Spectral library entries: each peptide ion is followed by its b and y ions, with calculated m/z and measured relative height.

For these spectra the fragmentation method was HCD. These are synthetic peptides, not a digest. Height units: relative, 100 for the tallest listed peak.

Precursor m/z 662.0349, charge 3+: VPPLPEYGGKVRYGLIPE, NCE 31
{148.060, 5} [y(1)]
{197.128, 30} [b(2)]
{245.113, 100} [y(2)]
{294.181, 2} [b(3)]
{358.197, 2} [y(3)]
{407.265, 2} [b(4)]
{676.372, 2} [y(12)++]
{789.420, 31} [y(14)++]
{813.954, 2} [b(15)++]
{845.962, 4} [y(15)++]
{847.467, 2} [y(7)]
{870.496, 4} [b(16)++]
{894.488, 37} [y(16)++]
{946.536, 2} [y(8)]
{1188.674, 3} [y(11)]
{1351.737, 2} [y(12)]
{1577.832, 2} [y(14)]

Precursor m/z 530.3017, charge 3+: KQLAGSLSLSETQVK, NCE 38
{147.113, 21} [y(1)]
{246.181, 22} [y(2)]
{257.161, 6} [b(2)]
{293.171, 2} [b(6)++]
{370.245, 11} [b(3)]
{374.240, 10} [y(3)]
{393.229, 4} [b(8)++]
{402.727, 1} [y(7)++]
{441.282, 8} [b(4)]
{475.287, 45} [y(4)]
{493.287, 4} [b(10)++]
{498.303, 10} [b(5)]
{585.336, 49} [b(6)]
{604.330, 23} [y(5)]
{672.362, 3} [b(13)++]
{691.362, 100} [y(6)]
{698.420, 20} [b(7)]
{785.452, 23} [b(8)]
{804.446, 18} [y(7)]
{891.478, 18} [y(8)]
{898.536, 2} [b(9)]

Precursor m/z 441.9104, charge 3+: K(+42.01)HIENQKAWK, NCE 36
{147.113, 27} [y(1)]
{275.653, 2} [b(4)++]
{308.172, 100} [b(2)]
{333.192, 23} [y(2)]
{404.229, 26} [y(3)]
{421.256, 35} [b(3)]
{496.270, 8} [b(8)++]
{532.324, 13} [y(4)]
{550.298, 21} [b(4)]
{664.341, 13} [b(5)]
{774.426, 6} [y(6)]
{792.400, 8} [b(6)]
{903.468, 7} [y(7)]

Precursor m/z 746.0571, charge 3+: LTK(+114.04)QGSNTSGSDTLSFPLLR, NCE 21
{175.119, 5} [y(1)]
{215.139, 6} [b(2)]
{249.674, 2} [y(4)++]
{288.203, 2} [y(2)]
{323.208, 3} [y(5)++]
{423.266, 2} [y(7)++]
{457.277, 4} [b(3)]
{472.743, 4} [b(8)++]
{473.790, 2} [y(8)++]
{498.340, 43} [y(4)]
{516.259, 4} [b(9)++]
{544.770, 3} [b(10)++]
{585.336, 5} [b(4)]
{588.286, 5} [b(11)++]
{603.330, 3} [y(11)++]
{642.357, 2} [b(5)]
{645.408, 37} [y(5)]
{645.800, 21} [b(12)++]
{646.846, 4} [y(12)++]
{696.323, 33} [b(13)++]
{697.370, 4} [y(13)++]
{729.389, 3} [b(6)]
{732.440, 100} [y(6)]
{752.866, 27} [b(14)++]
{754.391, 2} [y(14)++]
{796.382, 15} [b(15)++]
{826.418, 5} [y(16)++]
{843.432, 5} [b(7)]
{845.524, 30} [y(7)]
{869.916, 6} [b(16)++]
{890.447, 4} [y(17)++]
{944.480, 6} [b(8)]
{946.572, 16} [y(8)]
{1011.516, 7} [y(18)++]
{1031.512, 6} [b(9)]
{1061.599, 11} [y(9)]
{1062.040, 2} [y(19)++]
{1088.533, 3} [b(10)]
{1148.631, 5} [y(10)]
{1175.565, 2} [b(11)]
{1205.652, 12} [y(11)]
{1290.592, 3} [b(12)]
{1292.684, 4} [y(12)]
{1391.640, 3} [b(13)]

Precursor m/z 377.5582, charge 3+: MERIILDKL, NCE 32
{132.102, 25} [y(1)]
{260.197, 53} [y(2)]
{261.090, 4} [b(2)]
{265.641, 3} [b(4)++]
{375.224, 43} [y(3)]
{417.191, 100} [b(3)]
{435.792, 4} [y(7)++]
{488.308, 27} [y(4)]
{500.314, 15} [y(8)++]
{530.276, 47} [b(4)]
{601.392, 7} [y(5)]
{643.360, 21} [b(5)]
{756.444, 5} [b(6)]
{871.471, 8} [b(7)]

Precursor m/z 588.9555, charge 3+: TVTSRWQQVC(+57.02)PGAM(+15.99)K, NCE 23
{201.123, 18} [b(2)]
{302.171, 1} [b(3)]
{340.149, 2} [y(6)++]
{494.254, 5} [b(8)++]
{519.260, 9} [y(5)]
{543.788, 3} [b(9)++]
{623.803, 2} [b(10)++]
{679.290, 7} [y(6)]
{732.348, 7} [y(12)++]
{778.359, 3} [y(7)]
{782.872, 100} [y(13)++]
{832.406, 1} [y(14)++]
{859.442, 1} [b(7)]
{906.417, 1} [y(8)]
{987.501, 1} [b(8)]

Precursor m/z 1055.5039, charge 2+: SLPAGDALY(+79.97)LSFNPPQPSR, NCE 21
{359.204, 17} [y(3)]
{584.315, 3} [y(5)]
{612.299, 3} [b(7)]
{681.368, 76} [y(6)]
{725.383, 3} [b(8)]
{795.411, 20} [y(7)]
{942.479, 10} [y(8)]
{955.446, 100} [y(17)++]
{968.412, 10} [b(9)]
{1029.511, 14} [y(9)]
{1081.497, 3} [b(10)]
{1142.595, 15} [y(10)]
{1168.529, 3} [b(11)]
{1315.597, 4} [b(12)]
{1385.625, 8} [y(11)]
{1429.640, 38} [b(13)]
{1498.709, 3} [y(12)]
{1751.804, 3} [b(16)]

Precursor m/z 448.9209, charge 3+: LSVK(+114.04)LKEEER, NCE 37
{175.119, 48} [y(1)]
{201.123, 15} [b(2)]
{304.162, 49} [y(2)]
{345.674, 5} [y(5)++]
{402.217, 4} [y(6)++]
{433.204, 25} [y(3)]
{523.285, 66} [y(7)++]
{542.330, 5} [b(4)]
{562.247, 54} [y(4)]
{572.820, 19} [y(8)++]
{616.336, 24} [y(9)++]
{690.342, 85} [y(5)]
{803.426, 100} [y(6)]
{1045.564, 27} [y(7)]

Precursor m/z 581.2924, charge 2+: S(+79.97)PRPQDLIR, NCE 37
{175.119, 24} [y(1)]
{288.203, 2} [y(2)]
{371.216, 4} [y(6)++]
{401.287, 29} [y(3)]
{449.267, 3} [y(7)++]
{497.793, 100} [y(8)++]
{516.314, 2} [y(4)]
{644.373, 2} [y(5)]
{741.425, 48} [y(6)]
{761.298, 1} [b(6)]

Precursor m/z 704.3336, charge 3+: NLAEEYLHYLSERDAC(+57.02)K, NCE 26
{228.134, 25} [b(2)]
{299.171, 9} [b(3)]
{378.181, 2} [y(3)]
{428.214, 2} [b(4)]
{639.798, 5} [y(10)++]
{696.340, 5} [y(11)++]
{777.872, 10} [y(12)++]
{842.393, 13} [y(13)++]
{865.383, 2} [y(7)]
{906.915, 34} [y(14)++]
{942.433, 100} [y(15)++]
{978.467, 1} [y(8)]
{998.975, 3} [y(16)++]
{1141.531, 3} [y(9)]

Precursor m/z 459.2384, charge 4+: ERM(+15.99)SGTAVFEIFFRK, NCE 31
{147.113, 19} [y(1)]
{225.645, 2} [y(3)++]
{286.151, 4} [b(2)]
{299.179, 17} [y(4)++]
{303.214, 8} [y(2)]
{339.647, 4} [b(6)++]
{355.721, 19} [y(5)++]
{420.242, 11} [y(6)++]
{433.186, 7} [b(3)]
{450.282, 44} [y(3)]
{493.777, 86} [y(7)++]
{520.218, 5} [b(4)]
{543.311, 38} [y(8)++]
{577.240, 13} [b(5)]
{578.829, 28} [y(9)++]
{597.351, 100} [y(4)]
{629.353, 11} [y(10)++]
{678.288, 7} [b(6)]
{710.435, 49} [y(5)]
{749.325, 11} [b(7)]
{766.366, 4} [b(13)++]
{839.477, 34} [y(6)]
{848.393, 4} [b(8)]
{986.546, 20} [y(7)]

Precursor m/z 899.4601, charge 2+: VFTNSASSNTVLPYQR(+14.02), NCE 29
{189.135, 6} [y(1)]
{247.144, 11} [b(2)]
{317.193, 4} [y(2)]
{348.192, 4} [b(3)]
{480.257, 4} [y(3)]
{549.267, 5} [b(5)]
{577.309, 100} [y(4)]
{620.304, 4} [b(6)]
{690.393, 41} [y(5)]
{776.392, 2} [y(14)++]
{789.462, 15} [y(6)]
{890.509, 15} [y(7)]
{1004.552, 14} [y(8)]
{1009.458, 2} [b(10)]
{1091.584, 22} [y(9)]
{1178.616, 47} [y(10)]
{1221.611, 1} [b(12)]
{1249.654, 19} [y(11)]
{1318.664, 1} [b(13)]
{1336.686, 11} [y(12)]
{1450.729, 6} [y(13)]
{1551.776, 4} [y(14)]

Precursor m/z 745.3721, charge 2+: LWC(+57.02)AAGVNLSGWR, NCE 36
{175.119, 33} [y(1)]
{300.171, 64} [b(2)]
{361.198, 5} [y(2)]
{418.220, 11} [y(3)]
{460.201, 18} [b(3)]
{505.252, 20} [y(4)]
{618.336, 12} [y(5)]
{659.297, 1} [b(6)]
{732.379, 48} [y(6)]
{831.447, 17} [y(7)]
{888.469, 90} [y(8)]
{959.506, 86} [y(9)]
{1030.543, 81} [y(10)]
{1190.573, 100} [y(11)]